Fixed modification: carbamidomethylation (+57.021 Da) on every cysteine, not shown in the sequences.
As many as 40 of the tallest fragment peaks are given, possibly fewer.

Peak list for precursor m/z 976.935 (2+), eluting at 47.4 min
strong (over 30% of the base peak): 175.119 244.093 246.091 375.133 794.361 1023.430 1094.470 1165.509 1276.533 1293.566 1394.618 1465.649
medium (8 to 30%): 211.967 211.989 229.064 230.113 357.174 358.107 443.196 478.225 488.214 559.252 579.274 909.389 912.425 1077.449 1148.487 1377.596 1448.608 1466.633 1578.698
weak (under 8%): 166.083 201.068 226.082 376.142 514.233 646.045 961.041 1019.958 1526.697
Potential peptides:
1) MNELATQSANDTNTTADR (confidence 75%)
2) MNELATQASNDTNTTADR (confidence 10%)
Matched peaks for the leading candidate:
- y1, 175.119
- int. NE-H2O, 226.082
- b2-NH3, 229.064
- int. TQ, 230.113
- int. NE, 244.093
- b2, 246.091
- int. NEL, 357.174
- b3-NH3, 358.107
- b3, 375.133
- b4, 488.214
- b5, 559.252
- y11-NH3, 1148.487
- y11, 1165.509
- b12, 1276.533
- y12, 1293.566
- y13-NH3, 1377.596
- y13, 1394.618
- y14-NH3, 1448.608
- y14, 1465.649

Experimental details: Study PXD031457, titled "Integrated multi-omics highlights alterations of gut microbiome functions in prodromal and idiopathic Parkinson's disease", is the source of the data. Sample conditions: organism: human gut metagenome; material: feces. The digest was prepared with trypsin. Data acquired on Q Exactive HF.